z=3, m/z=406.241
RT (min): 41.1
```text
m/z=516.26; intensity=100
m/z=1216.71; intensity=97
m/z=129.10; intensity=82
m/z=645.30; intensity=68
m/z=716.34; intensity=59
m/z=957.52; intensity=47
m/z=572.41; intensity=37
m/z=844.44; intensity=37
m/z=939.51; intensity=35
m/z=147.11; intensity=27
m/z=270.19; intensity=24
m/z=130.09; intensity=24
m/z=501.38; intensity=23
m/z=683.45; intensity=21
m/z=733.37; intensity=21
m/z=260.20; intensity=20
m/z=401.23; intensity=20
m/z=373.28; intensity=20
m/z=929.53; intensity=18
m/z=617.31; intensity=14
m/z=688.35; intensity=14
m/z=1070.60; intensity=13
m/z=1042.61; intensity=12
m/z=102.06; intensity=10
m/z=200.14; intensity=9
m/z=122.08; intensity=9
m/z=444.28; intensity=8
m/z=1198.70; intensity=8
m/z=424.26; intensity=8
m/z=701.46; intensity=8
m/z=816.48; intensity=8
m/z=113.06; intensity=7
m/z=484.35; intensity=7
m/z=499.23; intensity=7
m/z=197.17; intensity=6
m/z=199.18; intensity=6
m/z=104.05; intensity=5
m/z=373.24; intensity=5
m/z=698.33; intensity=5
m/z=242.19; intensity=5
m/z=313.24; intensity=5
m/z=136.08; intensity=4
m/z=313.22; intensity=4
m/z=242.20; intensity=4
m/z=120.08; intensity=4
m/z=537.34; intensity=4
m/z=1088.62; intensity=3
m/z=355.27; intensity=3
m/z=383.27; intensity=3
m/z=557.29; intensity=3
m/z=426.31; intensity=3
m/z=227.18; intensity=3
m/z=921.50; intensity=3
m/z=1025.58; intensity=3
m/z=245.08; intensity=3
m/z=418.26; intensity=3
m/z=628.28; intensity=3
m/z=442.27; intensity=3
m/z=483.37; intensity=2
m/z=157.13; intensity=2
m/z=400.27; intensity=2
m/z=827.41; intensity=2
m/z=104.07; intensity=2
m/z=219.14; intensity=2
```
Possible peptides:
  RLMDEAKILK | 99%
PTMs: none | Chemical formula: C53H97N15O15S | Monoisotopic mass: 1215.7009 Da | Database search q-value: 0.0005 | Protein match: Lymphokine-activated killer T-cell-originated protein kinase (PBK, Q96KB5) | Observed mass: 1215.701 Da | Order taken from the database: R1-L2
What each peak is:
```text
m/z=516.26; intensity=100; assignment=b4
m/z=1216.71; intensity=97; assignment=precursor
m/z=129.10; intensity=82; assignment=y1-H2O
m/z=645.30; intensity=68; assignment=b5
m/z=716.34; intensity=59; assignment=b6
m/z=957.52; intensity=47; assignment=b8
m/z=572.41; intensity=37; assignment=y5
m/z=844.44; intensity=37; assignment=b7
m/z=939.51; intensity=35; assignment=b8-H2O
m/z=147.11; intensity=27; assignment=y1
m/z=270.19; intensity=24; assignment=b2
m/z=130.09; intensity=24; assignment=y1-NH3
m/z=501.38; intensity=23; assignment=y4
m/z=683.45; intensity=21; assignment=y6-H2O
m/z=733.37; intensity=21; assignment=?
m/z=260.20; intensity=20; assignment=y2
m/z=401.23; intensity=20; assignment=b3
m/z=373.28; intensity=20; assignment=y3
m/z=929.53; intensity=18; assignment=a8
m/z=617.31; intensity=14; assignment=a5
m/z=688.35; intensity=14; assignment=a6
m/z=1070.60; intensity=13; assignment=b9
m/z=1042.61; intensity=12; assignment=a9
m/z=102.06; intensity=10; assignment=imm(E)
m/z=200.14; intensity=9; assignment=AK internal
m/z=122.08; intensity=9; assignment=?
m/z=444.28; intensity=8; assignment=?
m/z=1198.70; intensity=8; assignment=?
m/z=424.26; intensity=8; assignment=?
m/z=701.46; intensity=8; assignment=y6
m/z=816.48; intensity=8; assignment=y7
m/z=113.06; intensity=7; assignment=?
m/z=484.35; intensity=7; assignment=y4-NH3
m/z=499.23; intensity=7; assignment=b4-NH3
m/z=197.17; intensity=6; assignment=?
m/z=199.18; intensity=6; assignment=IL-CO internal
m/z=104.05; intensity=5; assignment=imm(M)
m/z=373.24; intensity=5; assignment=a3
m/z=698.33; intensity=5; assignment=b6-H2O
m/z=242.19; intensity=5; assignment=y2-H2O
m/z=313.24; intensity=5; assignment=?
m/z=136.08; intensity=4; assignment=?
m/z=313.22; intensity=4; assignment=AKI internal
m/z=242.20; intensity=4; assignment=a2
m/z=120.08; intensity=4; assignment=?
m/z=537.34; intensity=4; assignment=?
m/z=1088.62; intensity=3; assignment=?
m/z=355.27; intensity=3; assignment=y3-H2O
m/z=383.27; intensity=3; assignment=?
m/z=557.29; intensity=3; assignment=?
m/z=426.31; intensity=3; assignment=AKIL internal
m/z=227.18; intensity=3; assignment=IL internal
m/z=921.50; intensity=3; assignment=?
m/z=1025.58; intensity=3; assignment=?
m/z=245.08; intensity=3; assignment=DE internal
m/z=418.26; intensity=3; assignment=?
m/z=628.28; intensity=3; assignment=b5-NH3
m/z=442.27; intensity=3; assignment=EAKI internal
m/z=483.37; intensity=2; assignment=y4-H2O
m/z=157.13; intensity=2; assignment=?
m/z=400.27; intensity=2; assignment=?
m/z=827.41; intensity=2; assignment=b7-NH3
m/z=104.07; intensity=2; assignment=?
m/z=219.14; intensity=2; assignment=?
```

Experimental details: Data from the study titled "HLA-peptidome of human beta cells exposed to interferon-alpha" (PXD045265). Taxonomy: Homo sapiens. Sample details: strain: ECN90 beta-cell line; material: pancreatic beta cells; treatment: interferon-alpha; fraction: odd HPLC fractions pool. No protease step here; the peptides were measured undigested. Acquisition was done on Q Exactive HF.